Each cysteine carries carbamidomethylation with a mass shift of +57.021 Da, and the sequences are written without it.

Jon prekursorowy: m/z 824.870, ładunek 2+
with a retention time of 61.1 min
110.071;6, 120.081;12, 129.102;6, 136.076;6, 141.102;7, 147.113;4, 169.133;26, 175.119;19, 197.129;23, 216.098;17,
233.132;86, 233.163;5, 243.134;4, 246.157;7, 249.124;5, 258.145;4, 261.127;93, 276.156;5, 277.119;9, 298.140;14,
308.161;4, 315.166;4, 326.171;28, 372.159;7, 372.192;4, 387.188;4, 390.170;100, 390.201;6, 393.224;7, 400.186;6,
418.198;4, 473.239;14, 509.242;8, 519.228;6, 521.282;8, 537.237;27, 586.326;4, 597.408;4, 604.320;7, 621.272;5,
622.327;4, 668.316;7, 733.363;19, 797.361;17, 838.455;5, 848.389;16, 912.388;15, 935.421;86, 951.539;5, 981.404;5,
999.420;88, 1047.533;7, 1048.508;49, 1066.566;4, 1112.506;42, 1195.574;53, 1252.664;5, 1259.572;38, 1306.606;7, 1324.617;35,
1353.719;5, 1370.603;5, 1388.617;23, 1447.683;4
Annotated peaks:
y1 +R	175.119
y2 +A	246.157
y3 +F	393.224
y4 +Q	521.282
y5 +M(ox)	668.316
y6 +E	797.361
y7 +D	912.388
y8 +S	999.420
y9 +I	1112.506
y10 +F	1259.572
y11 +E	1388.617
b2 +M(ox)L	261.127
b3 +E	390.170
b4 +F	537.237
y5-CH4SO	604.320
y6-CH4SO	733.363
y7-CH4SO	848.389
y8-CH4SO	935.421
y9-CH4SO	1048.508
y10-CH4SO	1195.574
y11-CH4SO	1324.617
y11-H2O	1370.603
b2-CH4SO	197.129
b3-CH4SO	326.171
b3-H2O	372.159
b4-CH4SO	473.239
b4-H2O	519.228
b5-CH4SO	586.326
a2	233.132
a4	509.242
int(LE)	243.134
int(EF-CO)	249.124
int(EF)	277.119
int(LEF-H2O)	372.192
int(LEF)	390.201
imm(F)	120.081
Matches:
* M(ox)LEFISDEM(ox)QFAR (firm, 99%)
PTMs: oxidation on M1 and oxidation on M9 | Elemental formula: C71H109N17O24S2 | Explained intensity: 84% | Bond coverage: 11 of 12 | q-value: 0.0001 | Source protein: Cell division protein FtsZ (ftsZ, A0A857DJR7) | Location: 1-13 | Taxon: Dehalobacter restrictus | Measured neutral mass: 1647.725 Da

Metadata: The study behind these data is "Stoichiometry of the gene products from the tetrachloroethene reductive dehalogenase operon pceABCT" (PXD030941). Source organism: Dehalobacter restrictus. The protein sample was treated with trypsin for digestion. The measurements used Orbitrap Exploris 480 as the mass spectrometer and HCD for fragmentation.